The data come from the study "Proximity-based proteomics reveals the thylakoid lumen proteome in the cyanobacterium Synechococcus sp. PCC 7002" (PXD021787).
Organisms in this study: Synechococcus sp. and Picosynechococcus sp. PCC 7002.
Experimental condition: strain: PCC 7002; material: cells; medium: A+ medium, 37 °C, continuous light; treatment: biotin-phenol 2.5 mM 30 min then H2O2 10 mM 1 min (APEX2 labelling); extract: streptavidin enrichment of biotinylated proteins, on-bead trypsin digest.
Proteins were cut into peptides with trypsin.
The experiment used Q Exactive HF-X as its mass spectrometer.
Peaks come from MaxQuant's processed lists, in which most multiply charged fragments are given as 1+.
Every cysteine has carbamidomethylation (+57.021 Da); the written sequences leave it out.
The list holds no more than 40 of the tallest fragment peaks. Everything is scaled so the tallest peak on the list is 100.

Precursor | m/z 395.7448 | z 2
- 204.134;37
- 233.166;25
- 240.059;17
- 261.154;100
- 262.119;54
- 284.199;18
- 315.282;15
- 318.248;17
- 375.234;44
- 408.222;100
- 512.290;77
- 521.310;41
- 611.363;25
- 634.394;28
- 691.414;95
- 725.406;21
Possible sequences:
- VGLLFGGK | very high
Modified residues: none
Molecular formula: C38H63N9O9
Theoretical neutral mass: 789.4749 Da
Precursor mass error: +0.2 ppm
Share of listed intensity explained: 66%
Precursor neutral mass: 789.475 Da
Explained peaks: y2 204.13; y3 261.15; y4 408.22; y5 521.31; y6 634.39; y7 691.41; internal-FGG 262.12; internal-GLL 284.20